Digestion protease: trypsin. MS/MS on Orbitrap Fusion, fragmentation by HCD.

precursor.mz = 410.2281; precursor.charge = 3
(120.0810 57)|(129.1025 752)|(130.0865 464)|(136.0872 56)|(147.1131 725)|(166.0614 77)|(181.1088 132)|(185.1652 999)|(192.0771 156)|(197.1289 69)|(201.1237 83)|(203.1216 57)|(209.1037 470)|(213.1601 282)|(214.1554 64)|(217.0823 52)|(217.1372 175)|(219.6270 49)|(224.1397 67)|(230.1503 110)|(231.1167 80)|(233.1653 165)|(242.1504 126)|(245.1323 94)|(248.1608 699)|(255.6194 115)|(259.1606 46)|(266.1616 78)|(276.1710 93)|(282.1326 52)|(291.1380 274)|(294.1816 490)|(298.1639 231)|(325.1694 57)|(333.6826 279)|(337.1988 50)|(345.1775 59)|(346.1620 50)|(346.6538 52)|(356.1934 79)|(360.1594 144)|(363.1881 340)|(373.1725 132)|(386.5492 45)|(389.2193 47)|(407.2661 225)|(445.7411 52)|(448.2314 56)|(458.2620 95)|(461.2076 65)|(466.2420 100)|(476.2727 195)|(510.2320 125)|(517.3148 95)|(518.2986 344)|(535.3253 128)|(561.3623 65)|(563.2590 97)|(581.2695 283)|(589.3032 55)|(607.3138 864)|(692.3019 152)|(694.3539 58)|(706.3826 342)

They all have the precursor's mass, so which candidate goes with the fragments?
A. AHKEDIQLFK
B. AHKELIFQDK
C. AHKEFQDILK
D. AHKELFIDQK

Selected: A, AHKEDIQLFK. Counting the matched b and y ions gives 10 for A, 4 for B, 4 for C and 4 for D.

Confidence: firm
Peak identities: Imm-F 120.0810, y1-H2O 129.1025, y1-NH3 130.0865, y1 147.1131, a2 181.1088, b2 209.1037, y2-H2O 276.1710, b5-H2O++ 282.1326, b5++ 291.1380, y2 294.1816, y7+++ 298.1639, b3 337.1988, KED internal 373.1725, y9+++ 386.5492, QLF internal 389.2193, y3 407.2661, b4-H2O 448.2314, b4 466.2420, HKED internal 510.2320, y4-H2O 517.3148, y4-NH3 518.2986, y4 535.3253, b5-H2O 563.2590, b5 581.2695, b6 694.3539